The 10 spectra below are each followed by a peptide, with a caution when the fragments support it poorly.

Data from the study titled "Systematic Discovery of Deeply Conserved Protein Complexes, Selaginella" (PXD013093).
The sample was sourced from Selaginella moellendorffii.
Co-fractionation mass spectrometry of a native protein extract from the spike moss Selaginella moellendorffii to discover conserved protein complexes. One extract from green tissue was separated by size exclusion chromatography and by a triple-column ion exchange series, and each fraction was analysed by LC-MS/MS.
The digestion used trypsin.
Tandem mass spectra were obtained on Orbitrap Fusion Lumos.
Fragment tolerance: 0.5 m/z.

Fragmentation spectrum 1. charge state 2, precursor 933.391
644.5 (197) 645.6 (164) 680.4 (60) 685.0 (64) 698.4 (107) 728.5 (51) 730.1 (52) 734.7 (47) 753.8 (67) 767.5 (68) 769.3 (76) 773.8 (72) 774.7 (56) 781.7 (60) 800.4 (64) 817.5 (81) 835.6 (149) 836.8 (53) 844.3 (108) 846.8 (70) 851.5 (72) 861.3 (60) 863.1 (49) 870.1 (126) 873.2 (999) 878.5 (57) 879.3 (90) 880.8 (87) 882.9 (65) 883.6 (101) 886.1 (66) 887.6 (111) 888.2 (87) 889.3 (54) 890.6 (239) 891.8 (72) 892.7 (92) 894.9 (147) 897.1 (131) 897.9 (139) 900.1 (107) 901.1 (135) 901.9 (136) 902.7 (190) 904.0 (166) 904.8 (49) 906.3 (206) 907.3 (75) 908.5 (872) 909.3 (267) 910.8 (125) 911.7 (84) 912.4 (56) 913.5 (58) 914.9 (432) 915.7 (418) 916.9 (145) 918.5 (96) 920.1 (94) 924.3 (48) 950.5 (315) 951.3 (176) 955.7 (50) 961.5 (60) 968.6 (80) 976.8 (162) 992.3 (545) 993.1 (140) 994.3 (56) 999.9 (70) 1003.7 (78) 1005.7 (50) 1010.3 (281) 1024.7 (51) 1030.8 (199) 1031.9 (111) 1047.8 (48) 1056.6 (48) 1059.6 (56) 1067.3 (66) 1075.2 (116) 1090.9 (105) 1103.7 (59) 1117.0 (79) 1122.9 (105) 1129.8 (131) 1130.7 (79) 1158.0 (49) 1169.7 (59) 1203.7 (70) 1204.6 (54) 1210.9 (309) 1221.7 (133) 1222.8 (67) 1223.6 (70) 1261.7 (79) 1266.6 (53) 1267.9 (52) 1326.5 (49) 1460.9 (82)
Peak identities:
644.5  y6
817.5  b8-H2O
835.6  b8
915.7  y9
950.5  b9
1030.8  y10
1031.9  y10 iso1
1129.8  y11
1130.7  y11 iso1
1203.7  b12-H2O
1204.6  b12-H2O iso1
1221.7  b12
1222.8  b12 iso1
1460.9  b15
Peptide candidates:
1. SDGDTEMVDAAEPAAEEK at M+1, probability 60%

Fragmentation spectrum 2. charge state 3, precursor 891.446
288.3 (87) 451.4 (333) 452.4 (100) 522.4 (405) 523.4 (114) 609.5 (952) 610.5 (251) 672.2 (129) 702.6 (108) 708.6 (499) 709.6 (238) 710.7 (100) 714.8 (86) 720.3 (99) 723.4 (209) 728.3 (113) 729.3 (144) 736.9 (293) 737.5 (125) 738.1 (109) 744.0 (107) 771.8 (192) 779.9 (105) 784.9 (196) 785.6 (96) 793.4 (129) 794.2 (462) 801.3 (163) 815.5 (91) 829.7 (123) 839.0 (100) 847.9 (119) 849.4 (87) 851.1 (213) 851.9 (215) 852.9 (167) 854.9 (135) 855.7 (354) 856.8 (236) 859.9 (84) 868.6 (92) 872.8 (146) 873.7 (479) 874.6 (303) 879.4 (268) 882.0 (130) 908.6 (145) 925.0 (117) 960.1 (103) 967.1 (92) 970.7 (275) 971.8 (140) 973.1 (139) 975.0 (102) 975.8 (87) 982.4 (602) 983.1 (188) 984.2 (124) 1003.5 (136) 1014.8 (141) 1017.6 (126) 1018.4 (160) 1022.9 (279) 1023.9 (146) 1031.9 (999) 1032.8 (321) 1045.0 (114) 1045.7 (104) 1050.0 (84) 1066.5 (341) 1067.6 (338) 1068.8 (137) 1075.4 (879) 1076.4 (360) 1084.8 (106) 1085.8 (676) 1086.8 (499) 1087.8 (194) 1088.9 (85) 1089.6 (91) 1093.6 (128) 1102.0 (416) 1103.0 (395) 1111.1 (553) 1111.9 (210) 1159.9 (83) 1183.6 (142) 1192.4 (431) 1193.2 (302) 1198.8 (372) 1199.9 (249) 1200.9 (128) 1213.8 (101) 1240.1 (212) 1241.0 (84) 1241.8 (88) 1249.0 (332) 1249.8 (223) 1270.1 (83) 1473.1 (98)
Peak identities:
288.3  y2
451.4  y3
452.4  y3 iso1
522.4  y4
523.4  y4 iso1
609.5  y5
610.5  y5 iso1
708.6  y6
709.6  y6 iso1
785.6  y13 2+
851.1  b15 2+
855.7  y7
856.8  y7 iso1
908.6  b16 2+
970.7  y8
971.8  y8 iso1
982.4  b17 2+
1014.8  b9
1031.9  b18 2+
1075.4  b19 2+
1085.8  y9
1086.8  y9 iso1
1192.4  b21 2+
1198.8  y10
1199.9  y10 iso1
1249.0  b22 2+
Peptide candidates:
1. DKLSDVENLSEELIDDFVSAYLR at M+2, probability 90%
2. DKLSDVEN(+0.98)LSEELIDDFVSAYLR at M+1, probability 5%
The extra dalton could be deamidation or an isotope peak.

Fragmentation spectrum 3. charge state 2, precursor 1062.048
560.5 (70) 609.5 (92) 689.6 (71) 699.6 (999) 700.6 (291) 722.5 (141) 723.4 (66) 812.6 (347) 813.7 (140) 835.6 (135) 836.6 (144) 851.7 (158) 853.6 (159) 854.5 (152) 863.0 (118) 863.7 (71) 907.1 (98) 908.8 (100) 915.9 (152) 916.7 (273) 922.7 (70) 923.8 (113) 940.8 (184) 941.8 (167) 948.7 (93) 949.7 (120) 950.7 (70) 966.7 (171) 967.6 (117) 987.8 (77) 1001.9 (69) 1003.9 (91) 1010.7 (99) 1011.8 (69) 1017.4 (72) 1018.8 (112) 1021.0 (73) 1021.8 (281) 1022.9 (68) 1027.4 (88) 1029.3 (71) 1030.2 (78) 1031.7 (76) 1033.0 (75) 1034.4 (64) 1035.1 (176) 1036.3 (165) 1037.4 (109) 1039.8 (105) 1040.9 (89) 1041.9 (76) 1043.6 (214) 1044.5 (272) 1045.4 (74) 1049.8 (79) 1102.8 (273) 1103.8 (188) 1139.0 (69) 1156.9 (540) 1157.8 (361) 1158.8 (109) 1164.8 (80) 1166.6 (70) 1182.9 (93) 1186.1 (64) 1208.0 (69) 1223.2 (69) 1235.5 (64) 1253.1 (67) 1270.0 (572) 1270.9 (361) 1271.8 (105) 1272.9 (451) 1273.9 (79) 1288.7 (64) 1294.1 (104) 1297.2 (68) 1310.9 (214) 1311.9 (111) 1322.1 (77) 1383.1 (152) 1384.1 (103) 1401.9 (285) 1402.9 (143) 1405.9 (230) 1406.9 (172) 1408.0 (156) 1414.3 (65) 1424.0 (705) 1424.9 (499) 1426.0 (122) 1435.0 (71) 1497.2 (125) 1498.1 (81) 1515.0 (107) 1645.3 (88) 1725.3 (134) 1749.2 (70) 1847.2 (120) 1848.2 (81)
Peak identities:
699.6  y6
700.6  y6 iso1
722.5  b5-H2O
812.6  y7
813.7  y7 iso1
835.6  b6-H2O
836.6  b6-NH3
853.6  b6
915.9  y15 2+
922.7  y8-H2O
940.8  y8
948.7  b7-H2O
949.7  b7-NH3
950.7  b7-NH3 iso1
966.7  b7
967.6  b7 iso1
1156.9  y10
1157.8  y10 iso1
1164.8  b9-H2O
1182.9  b9
1270.0  y11
1270.9  y11 iso1
1310.9  b10
1311.9  b10 iso1
1383.1  y12
1384.1  y12 iso1
1405.9  b11-H2O
1406.9  b11-H2O iso1
1424.0  b11
1424.9  b11 iso1
1497.2  y13
1498.1  y13 iso1
1847.2  b15
1848.2  b15 iso1
Peptide candidates:
1. EYWFNILSEQLPNLVEK at M+1, probability 99%

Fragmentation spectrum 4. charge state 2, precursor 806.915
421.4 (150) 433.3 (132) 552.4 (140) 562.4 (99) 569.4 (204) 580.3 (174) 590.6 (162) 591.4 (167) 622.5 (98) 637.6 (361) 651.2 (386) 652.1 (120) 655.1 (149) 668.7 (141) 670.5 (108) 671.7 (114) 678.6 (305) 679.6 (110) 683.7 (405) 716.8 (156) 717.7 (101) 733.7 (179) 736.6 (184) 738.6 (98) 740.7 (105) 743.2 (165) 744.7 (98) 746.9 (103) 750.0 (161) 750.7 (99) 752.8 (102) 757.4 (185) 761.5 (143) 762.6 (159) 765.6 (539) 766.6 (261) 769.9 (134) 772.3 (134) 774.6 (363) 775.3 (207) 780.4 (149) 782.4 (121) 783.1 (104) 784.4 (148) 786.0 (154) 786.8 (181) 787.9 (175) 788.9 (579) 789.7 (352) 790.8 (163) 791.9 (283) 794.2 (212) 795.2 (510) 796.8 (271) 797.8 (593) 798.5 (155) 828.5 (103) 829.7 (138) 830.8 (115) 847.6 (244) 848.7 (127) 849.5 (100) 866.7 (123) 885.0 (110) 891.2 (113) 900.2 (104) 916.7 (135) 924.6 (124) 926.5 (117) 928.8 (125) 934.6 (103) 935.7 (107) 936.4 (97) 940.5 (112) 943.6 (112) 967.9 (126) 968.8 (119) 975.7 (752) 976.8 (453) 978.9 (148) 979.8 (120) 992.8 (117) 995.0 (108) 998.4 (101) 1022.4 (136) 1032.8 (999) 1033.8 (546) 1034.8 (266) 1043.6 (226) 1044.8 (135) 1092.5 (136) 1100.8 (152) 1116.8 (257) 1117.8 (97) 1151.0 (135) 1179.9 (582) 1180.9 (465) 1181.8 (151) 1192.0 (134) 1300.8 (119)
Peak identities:
421.4  y3
433.3  b4
552.4  a5
562.4  b5-H2O
591.4  y5
637.6  b6
678.6  y6
679.6  y6 iso1
683.7  y13 2+
765.6  y7
766.6  y7 iso1
797.8  p-H2O 2+
847.6  b8
848.7  b8 iso1
934.6  b9
975.7  y9
976.8  y9 iso1
1032.8  y10
1033.8  y10 iso1
1179.9  y11
1180.9  y11 iso1
Peptide candidates:
1. VFGEFGPISSAVVM(+15.99)R at M+1, probability 99%

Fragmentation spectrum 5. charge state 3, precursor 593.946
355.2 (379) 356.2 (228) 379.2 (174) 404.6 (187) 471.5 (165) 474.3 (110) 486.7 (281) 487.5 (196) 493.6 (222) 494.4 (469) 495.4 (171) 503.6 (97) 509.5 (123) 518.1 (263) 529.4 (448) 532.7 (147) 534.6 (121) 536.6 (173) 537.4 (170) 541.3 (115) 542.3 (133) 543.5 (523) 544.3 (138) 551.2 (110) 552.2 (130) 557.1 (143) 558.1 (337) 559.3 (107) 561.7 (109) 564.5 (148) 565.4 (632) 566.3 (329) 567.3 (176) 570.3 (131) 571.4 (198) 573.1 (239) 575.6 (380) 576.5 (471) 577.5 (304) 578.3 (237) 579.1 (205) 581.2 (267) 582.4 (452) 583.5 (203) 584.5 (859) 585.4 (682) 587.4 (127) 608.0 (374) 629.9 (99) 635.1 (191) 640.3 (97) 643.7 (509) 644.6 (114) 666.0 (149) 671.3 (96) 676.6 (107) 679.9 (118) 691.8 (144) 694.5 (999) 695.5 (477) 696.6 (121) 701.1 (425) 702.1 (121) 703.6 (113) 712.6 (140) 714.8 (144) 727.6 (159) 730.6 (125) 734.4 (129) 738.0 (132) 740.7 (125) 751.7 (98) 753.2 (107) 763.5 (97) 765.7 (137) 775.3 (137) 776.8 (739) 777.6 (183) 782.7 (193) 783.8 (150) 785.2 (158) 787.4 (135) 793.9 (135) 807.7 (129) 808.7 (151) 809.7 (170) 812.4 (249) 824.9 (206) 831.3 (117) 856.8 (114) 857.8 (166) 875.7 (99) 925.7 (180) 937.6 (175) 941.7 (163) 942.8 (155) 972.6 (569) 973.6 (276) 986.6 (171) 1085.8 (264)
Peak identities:
404.6  y7 2+
494.4  y4
495.4  y4 iso1
543.5  b9 2+
565.4  y5
608.0  b10 2+
643.7  b11 2+
694.5  y6
695.5  y6 iso1
701.1  b12 2+
972.6  b8
973.6  b8 iso1
Peptide candidates:
1. VDLRDEDEIEADFGR at M+1, probability 55%

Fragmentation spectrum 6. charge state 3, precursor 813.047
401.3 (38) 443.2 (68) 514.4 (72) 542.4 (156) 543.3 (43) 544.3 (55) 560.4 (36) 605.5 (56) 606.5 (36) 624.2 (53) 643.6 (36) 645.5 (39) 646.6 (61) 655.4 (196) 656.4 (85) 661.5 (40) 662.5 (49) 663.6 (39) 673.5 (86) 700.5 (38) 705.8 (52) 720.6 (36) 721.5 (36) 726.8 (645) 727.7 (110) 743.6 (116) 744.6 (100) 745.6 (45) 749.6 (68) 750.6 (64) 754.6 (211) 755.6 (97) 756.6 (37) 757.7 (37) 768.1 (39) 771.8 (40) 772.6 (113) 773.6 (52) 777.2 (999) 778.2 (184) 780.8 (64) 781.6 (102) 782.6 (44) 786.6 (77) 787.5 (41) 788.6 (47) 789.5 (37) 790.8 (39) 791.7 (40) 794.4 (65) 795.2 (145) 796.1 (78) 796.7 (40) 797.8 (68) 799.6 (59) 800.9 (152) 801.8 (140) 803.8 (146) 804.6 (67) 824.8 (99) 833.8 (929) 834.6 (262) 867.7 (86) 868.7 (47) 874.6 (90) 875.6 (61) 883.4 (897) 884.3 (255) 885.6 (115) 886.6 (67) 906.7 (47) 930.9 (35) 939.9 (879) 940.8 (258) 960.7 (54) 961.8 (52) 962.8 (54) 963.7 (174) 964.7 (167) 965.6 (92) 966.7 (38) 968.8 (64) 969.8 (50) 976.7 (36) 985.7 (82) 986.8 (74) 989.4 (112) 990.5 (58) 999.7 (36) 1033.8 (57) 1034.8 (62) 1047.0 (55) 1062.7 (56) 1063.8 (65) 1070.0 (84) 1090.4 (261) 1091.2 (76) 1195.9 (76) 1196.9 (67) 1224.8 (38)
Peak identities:
542.4  b5-H2O or b10 2+
560.4  b5
655.4  b6-H2O
656.4  b6-H2O iso1
673.5  b6
726.8  y12 2+ or y6
754.6  b7-H2O
755.6  b7-H2O iso1
772.6  b7
773.6  b7 iso1
777.2  y13 2+
833.8  y14 2+
867.7  b8-H2O
868.7  b8-H2O iso1
883.4  y15 2+
885.6  b8
886.6  b8 iso1
939.9  y16 2+
989.4  y17 2+
1090.4  y19 2+
Peptide candidates:
1. EESDVLVLTPDNFDHEVGHER, probability 65%

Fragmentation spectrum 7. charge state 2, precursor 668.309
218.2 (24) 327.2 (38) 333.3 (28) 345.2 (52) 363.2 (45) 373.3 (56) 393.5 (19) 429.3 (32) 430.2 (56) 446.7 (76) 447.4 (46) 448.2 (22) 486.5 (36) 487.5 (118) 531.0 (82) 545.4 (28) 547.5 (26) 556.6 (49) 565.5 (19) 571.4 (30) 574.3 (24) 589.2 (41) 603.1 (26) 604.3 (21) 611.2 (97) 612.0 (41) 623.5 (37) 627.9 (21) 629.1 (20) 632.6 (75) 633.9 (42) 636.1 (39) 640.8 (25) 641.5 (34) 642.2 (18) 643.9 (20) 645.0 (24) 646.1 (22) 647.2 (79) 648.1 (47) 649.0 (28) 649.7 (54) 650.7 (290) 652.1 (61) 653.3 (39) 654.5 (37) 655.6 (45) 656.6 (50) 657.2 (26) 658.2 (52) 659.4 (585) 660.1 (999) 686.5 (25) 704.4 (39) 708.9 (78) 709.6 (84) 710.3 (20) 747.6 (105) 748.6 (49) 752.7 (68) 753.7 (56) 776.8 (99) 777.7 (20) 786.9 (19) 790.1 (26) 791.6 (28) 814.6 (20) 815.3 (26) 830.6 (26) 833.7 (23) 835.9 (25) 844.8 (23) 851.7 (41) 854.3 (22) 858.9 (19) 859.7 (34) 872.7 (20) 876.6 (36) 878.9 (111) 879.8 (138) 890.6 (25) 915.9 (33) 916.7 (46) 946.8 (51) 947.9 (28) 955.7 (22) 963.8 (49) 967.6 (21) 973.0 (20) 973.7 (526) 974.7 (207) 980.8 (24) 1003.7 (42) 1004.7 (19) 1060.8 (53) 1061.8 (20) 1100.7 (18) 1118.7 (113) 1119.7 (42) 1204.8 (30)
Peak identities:
487.5  y9 2+
531.0  y10 2+
571.4  b6-H2O
632.6  y6
659.4  p-H2O 2+
686.5  b7-H2O
747.6  y7
748.6  y7 iso1
791.6  b8
876.6  y8
890.6  b9
955.7  y9-H2O
973.7  y9
974.7  y9 iso1
1003.7  b10
1004.7  b10 iso1
1060.8  y10
1061.8  y10 iso1
1100.7  b11-H2O
1118.7  b11
1119.7  b11 iso1
1204.8  y12
Peptide candidates:
1. MGSSPEN(+0.98)SVIDAK, probability 99%

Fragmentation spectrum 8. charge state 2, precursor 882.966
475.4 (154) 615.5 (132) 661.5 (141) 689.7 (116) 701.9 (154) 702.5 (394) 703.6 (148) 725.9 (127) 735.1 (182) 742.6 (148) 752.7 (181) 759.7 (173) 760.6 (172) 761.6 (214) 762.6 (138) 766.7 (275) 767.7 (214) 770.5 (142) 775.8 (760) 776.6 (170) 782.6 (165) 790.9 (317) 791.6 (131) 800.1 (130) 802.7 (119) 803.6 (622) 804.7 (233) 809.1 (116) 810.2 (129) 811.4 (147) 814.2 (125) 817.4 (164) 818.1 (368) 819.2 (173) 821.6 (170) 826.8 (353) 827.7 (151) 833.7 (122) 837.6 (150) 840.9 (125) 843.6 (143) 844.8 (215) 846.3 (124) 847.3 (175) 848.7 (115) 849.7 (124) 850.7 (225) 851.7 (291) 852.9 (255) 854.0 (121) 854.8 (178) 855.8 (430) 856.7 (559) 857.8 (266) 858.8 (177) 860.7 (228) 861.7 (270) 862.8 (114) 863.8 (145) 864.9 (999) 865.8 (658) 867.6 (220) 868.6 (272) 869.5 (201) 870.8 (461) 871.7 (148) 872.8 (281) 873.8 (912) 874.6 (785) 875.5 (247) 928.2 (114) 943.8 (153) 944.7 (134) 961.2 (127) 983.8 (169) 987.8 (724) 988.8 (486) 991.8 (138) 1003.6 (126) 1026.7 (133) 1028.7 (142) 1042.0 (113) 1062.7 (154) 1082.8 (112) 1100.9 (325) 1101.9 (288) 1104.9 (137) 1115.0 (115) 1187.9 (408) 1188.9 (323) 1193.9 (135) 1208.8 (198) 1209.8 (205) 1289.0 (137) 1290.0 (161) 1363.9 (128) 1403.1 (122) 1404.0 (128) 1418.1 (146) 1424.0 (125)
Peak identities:
615.5  y5
702.5  y6
703.6  y6 iso1
759.7  b7-H2O
775.8  y14 2+
803.6  y7
804.7  y7 iso1
872.8  b8-H2O
873.8  p-H2O 2+
874.6  y8
875.5  y8 iso1
943.8  b9-H2O
987.8  y9
988.8  y9 iso1
1062.7  b10
1082.8  y10-H2O
1100.9  y10
1187.9  y11
1188.9  y11 iso1
1289.0  y12
1403.1  y13
1404.0  y13 iso1
Peptide candidates:
1. TLFNTSLLATSTTEHK at M+1, probability 99%

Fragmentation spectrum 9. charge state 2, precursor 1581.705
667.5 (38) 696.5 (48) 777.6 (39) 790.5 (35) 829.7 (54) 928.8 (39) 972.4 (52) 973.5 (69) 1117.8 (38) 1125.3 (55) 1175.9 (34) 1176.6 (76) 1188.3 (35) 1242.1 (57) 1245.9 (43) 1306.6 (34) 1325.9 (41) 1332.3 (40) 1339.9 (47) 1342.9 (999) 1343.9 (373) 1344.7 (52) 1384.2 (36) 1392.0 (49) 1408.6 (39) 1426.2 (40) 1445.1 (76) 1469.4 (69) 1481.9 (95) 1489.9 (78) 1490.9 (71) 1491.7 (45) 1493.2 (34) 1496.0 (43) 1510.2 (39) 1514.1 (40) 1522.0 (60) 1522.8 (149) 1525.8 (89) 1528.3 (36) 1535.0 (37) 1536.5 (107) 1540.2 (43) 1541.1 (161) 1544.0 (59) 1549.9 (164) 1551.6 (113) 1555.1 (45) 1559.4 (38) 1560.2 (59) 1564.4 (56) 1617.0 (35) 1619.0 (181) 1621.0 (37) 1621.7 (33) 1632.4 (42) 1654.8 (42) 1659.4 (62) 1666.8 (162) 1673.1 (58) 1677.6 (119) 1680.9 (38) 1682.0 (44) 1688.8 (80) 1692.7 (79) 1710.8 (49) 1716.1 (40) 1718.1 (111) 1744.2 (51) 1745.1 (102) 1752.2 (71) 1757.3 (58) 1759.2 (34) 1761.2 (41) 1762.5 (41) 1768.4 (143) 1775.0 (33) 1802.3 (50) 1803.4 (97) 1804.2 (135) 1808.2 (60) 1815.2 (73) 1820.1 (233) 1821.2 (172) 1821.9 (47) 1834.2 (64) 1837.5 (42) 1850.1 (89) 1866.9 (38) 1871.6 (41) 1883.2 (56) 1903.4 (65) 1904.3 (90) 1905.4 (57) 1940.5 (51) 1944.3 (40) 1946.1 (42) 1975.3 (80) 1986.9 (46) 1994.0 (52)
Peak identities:
696.5  b7-H2O
777.6  y8
829.7  b8
928.8  b9
1245.9  y12
1325.9  y13-NH3
1342.9  y13
1343.9  y13 iso1
1489.9  y14
1490.9  y14 iso1
1544.0  b16
1619.0  y15
1673.1  b17
1718.1  y16
1820.1  b18
1821.2  b18 iso1
Peptide candidates:
1. LGLSIDDDVSGDAADVEM(+15.99)PPLEEGNDAEGSK at M+1, probability 80%

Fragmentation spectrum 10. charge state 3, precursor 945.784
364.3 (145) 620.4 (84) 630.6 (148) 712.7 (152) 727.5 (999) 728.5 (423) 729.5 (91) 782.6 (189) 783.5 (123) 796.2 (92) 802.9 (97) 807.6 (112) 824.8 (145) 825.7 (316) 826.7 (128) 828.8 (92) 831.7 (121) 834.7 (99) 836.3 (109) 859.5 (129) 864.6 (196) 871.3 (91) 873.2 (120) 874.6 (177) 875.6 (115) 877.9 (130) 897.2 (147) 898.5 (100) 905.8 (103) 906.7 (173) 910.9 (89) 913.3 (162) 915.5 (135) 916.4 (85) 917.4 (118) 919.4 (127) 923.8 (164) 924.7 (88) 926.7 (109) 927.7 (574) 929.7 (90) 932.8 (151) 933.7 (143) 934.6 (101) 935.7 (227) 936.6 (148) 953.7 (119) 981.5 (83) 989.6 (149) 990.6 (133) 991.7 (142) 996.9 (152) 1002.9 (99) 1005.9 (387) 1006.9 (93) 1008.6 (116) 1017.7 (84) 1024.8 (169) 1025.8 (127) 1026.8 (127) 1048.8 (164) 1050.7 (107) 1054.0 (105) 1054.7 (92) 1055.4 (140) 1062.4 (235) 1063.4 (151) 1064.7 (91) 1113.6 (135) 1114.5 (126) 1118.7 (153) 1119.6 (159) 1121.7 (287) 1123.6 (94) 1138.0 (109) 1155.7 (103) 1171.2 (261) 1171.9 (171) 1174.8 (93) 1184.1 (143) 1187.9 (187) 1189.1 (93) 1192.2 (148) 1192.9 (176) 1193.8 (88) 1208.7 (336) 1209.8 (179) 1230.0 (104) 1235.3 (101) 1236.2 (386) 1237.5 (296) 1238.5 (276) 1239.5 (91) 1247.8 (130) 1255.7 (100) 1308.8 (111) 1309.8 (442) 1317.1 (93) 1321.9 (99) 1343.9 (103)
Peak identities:
630.6  y5
712.7  b7
727.5  y6
728.5  y6 iso1
824.8  y14 2+
825.7  b8
826.7  b8 iso1
874.6  y7
875.6  y7 iso1
923.8  b17 2+
935.7  b9-H2O
936.6  b9-H2O iso1
953.7  b9
989.6  y8
1005.9  y17 2+
1024.8  b10
1025.8  b10 iso1
1054.7  b19 2+
1062.4  y18 2+
1118.7  y9 or y19 2+
1208.7  b22 2+
1247.8  y10
Peptide candidates:
1. ADIAVEILQAYEGTLEEDFPPDNER at M+1, probability 65%
2. ADIAVEILQ(+0.98)AYEGTLEEDFPPDNER, probability 30%
The extra dalton could be deamidation or an isotope peak.